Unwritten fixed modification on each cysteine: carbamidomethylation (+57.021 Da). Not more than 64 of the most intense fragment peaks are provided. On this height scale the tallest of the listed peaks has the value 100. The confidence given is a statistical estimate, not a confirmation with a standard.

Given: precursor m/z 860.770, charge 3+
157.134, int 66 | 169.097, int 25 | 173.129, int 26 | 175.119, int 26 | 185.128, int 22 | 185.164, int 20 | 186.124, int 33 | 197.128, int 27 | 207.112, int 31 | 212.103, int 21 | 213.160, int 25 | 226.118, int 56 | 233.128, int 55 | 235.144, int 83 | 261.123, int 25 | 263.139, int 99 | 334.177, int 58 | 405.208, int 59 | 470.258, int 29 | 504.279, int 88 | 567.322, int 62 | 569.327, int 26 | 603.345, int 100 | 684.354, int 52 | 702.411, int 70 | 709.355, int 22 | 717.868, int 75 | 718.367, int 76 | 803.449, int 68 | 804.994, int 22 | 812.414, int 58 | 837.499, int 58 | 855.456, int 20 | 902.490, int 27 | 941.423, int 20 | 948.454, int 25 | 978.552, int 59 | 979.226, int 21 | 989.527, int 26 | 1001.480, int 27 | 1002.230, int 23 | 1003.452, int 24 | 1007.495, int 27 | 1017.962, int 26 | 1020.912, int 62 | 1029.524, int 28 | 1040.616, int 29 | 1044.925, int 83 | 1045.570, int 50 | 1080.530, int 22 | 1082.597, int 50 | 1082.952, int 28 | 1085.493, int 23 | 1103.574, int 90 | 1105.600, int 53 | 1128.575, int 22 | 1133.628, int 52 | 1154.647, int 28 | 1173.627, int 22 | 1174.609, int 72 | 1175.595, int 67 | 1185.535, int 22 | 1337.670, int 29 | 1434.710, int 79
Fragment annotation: y1 at 175.119, y3 at 405.208, y4 at 504.279, y5 at 603.345, y6 at 702.411, y7 at 803.449, y9 at 989.527, y10 at 1103.574, y11 at 1174.609, y12 at 1337.670, y13 at 1434.710, y13^2 at 717.868, b2 at 263.139, b3 at 334.177, b9 at 902.490, y13-NH3^2 at 709.355, b11-NH3 at 1128.575, a2 at 235.144, internal-PASTL at 470.258, internal-PASTLV at 569.327, y13^2 isotope at 718.367
Proposed sequence: VYAPASTLVDQPYANEGTVVVTER with an M+1 precursor (85%); alternatively VYAPASTLVDQ(+0.98)PYANEGTVVVTER (5%)
A deamidated peptide is hard to tell from a heavier isotope of the unmodified one.
Modifications: none
Chemical formula: C114H179N29O39
Calculated mass: 2578.2915 Da
Explained intensity: 44%
Backbone bonds with an ion: 14 of 23
Neutral mass: 2579.288 Da (M+1 peak)
Order taken from the database: V1-Y2, P4-V9, D10-Q11, E16-G17, T22-E23

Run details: The biological source of the sample is Homo sapiens. Recorded for this sample: strain: HEK293T; material: virus-like particles; genotype: GAG-eDHFR bait; treatment: methotrexate-linked tamoxifen. Proteolysis: trypsin. The fragmentation method was HCD.